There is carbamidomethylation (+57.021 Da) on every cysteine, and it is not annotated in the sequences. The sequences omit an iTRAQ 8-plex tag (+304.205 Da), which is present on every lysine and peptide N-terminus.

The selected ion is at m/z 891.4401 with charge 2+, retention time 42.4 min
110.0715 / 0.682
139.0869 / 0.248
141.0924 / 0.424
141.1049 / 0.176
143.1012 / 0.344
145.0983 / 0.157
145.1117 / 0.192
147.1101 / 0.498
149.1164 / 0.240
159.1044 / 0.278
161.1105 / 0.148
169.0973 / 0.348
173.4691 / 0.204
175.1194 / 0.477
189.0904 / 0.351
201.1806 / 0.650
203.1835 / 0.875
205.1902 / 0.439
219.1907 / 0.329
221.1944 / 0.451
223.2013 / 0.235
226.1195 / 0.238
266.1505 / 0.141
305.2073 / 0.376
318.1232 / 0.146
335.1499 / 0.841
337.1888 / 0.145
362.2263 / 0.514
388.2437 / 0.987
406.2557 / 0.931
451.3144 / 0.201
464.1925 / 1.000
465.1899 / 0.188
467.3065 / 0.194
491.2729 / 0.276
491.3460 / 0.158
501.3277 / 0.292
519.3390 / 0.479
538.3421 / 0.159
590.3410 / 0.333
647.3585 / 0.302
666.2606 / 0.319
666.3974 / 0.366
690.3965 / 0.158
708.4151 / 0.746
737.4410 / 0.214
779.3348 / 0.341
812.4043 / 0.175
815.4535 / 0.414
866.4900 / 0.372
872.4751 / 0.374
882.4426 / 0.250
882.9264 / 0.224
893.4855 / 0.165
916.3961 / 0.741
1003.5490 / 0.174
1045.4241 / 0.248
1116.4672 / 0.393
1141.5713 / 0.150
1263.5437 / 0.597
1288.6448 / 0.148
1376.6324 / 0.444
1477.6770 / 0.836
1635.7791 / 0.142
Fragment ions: 110.0715 H immonium, 175.1194 y1, 318.1232 y2-NH3, 335.1499 y2, 406.2557 b1, 464.1925 y3, 491.3460 a2, 501.3277 b2-H2O, 519.3390 b2, 666.2606 y5, 737.4410 b4, 779.3348 y6, 866.4900 b5, 882.4426 precursor-H2O^2, 882.9264 precursor-NH3^2, 916.3961 y7, 1003.5490 b6, 1045.4241 y8, 1116.4672 y9, 1263.5437 y10, 1376.6324 y11
Leading candidate: TIFAEHLSDECR
Conf.: 0.99
Formula: C69[13C]7H120N21[15N]O25S; Precursor mass error: -3.6 ppm; Share of listed intensity explained: 39%; Cleavages seen: 10 of 11; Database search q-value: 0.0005; Source protein: Ribosomal protein L3 like (RPL3L, A0A4X1VYX5); Residues: 105-116

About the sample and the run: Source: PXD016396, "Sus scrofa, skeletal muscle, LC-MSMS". Taxonomy: Sus scrofa domesticus. Experimental condition: run type: fraction series; strain: Duroc x Landrace x Large White crossbred; material: longissimus dorsi skeletal muscle; multiplexed diets: control (1.31% lysine), lysine deficiency (0.83% lysine), lysine rescue, pooled reference; fraction: 10. The proteins were cleaved with trypsin. For these measurements the instrument was Orbitrap Fusion and fragmentation was done by HCD.